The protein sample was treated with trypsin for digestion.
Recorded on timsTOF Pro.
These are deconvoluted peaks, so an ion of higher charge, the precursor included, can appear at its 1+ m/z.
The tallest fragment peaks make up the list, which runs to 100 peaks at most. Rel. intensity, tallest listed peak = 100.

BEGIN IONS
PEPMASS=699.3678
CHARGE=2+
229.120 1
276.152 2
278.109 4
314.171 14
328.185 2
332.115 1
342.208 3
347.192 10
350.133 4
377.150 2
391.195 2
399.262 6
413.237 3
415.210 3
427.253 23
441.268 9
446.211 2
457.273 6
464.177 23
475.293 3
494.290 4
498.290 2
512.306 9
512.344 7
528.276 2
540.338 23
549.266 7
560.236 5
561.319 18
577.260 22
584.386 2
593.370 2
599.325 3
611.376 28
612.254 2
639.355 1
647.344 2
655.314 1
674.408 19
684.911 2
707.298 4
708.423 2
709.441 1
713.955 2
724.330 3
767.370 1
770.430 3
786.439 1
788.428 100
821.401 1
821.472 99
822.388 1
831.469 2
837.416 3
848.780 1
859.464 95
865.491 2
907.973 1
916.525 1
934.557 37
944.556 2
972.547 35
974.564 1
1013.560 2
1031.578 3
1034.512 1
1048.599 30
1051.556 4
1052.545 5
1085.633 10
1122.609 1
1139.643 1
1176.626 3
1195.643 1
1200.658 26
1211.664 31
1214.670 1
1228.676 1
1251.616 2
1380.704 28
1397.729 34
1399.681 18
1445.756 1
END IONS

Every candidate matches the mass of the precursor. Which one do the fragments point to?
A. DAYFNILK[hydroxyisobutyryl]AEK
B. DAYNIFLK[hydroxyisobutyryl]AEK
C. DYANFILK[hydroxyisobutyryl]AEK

Candidate B. Matched b and y ions by option: 11 for A, 15 for B and 12 for C.

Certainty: good, 90%
Identified fragments: 821.472 -> y6, 934.557 -> y7, 1397.729 -> precursor, 1211.664 -> y9, 1048.599 -> y8, 464.177 -> b4, 577.260 -> b5, 674.408 -> y5, 561.319 -> y4, 347.192 -> y3, 549.266 -> a5, 399.262 -> LK[hydroxyisobutyryl]A internal, 560.236 -> b5-NH3, 707.298 -> b6-NH3, 350.133 -> b3, 1051.556 -> b8, 1031.578 -> y8-NH3, 837.416 -> b7, 724.330 -> b6, 475.293 -> FLK[hydroxyisobutyryl] internal, 391.195 -> YNI internal, 276.152 -> y2, 1251.616 -> b10, 1034.512 -> b8-NH3